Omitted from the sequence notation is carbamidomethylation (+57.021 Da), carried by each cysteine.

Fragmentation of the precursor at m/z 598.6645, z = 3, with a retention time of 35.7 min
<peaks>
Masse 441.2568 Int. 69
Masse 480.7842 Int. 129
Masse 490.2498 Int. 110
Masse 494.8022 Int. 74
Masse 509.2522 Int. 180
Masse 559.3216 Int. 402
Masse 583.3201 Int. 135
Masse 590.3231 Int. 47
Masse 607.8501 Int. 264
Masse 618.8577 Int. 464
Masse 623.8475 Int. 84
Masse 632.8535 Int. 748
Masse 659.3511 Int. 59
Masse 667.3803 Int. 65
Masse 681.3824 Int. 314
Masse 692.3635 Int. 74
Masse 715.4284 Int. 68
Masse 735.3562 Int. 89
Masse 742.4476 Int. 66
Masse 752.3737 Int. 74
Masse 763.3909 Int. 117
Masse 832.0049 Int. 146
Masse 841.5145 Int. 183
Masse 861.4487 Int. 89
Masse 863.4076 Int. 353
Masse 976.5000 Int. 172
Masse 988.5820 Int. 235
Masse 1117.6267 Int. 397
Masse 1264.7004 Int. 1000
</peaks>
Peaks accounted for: 742.4476: b7, 841.5145: b8, 988.5820: b9, 494.8022: b9^2+, 1117.6267: b10, 559.3216: b10^2+, 1264.7004: b11, 632.8535: b11^2+, 681.3824: b12^2+, 659.3511: y6-18, 623.8475: b11-18^2+
Rank 1: KLTGKDVVFEFPITEA
Reliability: highly likely, 90%
Competing matches: none in contention
PTMs: none | Theoretical neutral mass: 1792.9611 Da | Precursor error: +5.9 ppm | Backbone bonds with an ion: 6 of 15 | Protein: Small ribosomal subunit protein eS7z (RPS7A, Q9C514) | Protein positions: 176-191 | Neutral mass: 1792.972 Da

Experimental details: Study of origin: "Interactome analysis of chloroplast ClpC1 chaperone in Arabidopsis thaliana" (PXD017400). Species of origin: Arabidopsis thaliana. Peptides were produced with trypsin as the protease. The instrument used was Q Exactive.